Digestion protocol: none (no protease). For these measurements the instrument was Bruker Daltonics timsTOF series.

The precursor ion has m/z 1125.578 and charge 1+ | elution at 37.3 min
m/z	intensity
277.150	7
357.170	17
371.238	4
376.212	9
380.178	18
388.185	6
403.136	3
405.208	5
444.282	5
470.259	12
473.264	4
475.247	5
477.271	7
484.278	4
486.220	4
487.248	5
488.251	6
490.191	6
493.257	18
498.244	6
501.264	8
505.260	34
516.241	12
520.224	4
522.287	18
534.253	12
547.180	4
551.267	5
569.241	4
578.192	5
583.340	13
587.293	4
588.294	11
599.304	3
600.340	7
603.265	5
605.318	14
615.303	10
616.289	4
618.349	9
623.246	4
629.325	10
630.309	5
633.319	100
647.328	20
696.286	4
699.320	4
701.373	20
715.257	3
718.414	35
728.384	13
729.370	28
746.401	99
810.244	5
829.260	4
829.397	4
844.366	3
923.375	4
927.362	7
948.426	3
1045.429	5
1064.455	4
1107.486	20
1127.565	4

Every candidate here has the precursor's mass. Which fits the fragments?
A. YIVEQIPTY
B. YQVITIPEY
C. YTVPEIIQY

Candidate A: YIVEQIPTY.

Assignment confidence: 99%
Fragment matches:
b5: 633.319
b6: 746.401
a6: 718.414
b4: 505.260
b6-NH3: 729.370
y4: 493.257
y3: 380.178
internal VEQ: 357.170
a5: 605.318
b6-H2O: 728.384
internal IVEQ: 470.259
b5-H2O: 615.303
b3: 376.212
b2: 277.150
a4: 477.271
b4-H2O: 487.248
y4-H2O: 475.247
b5-NH3: 616.289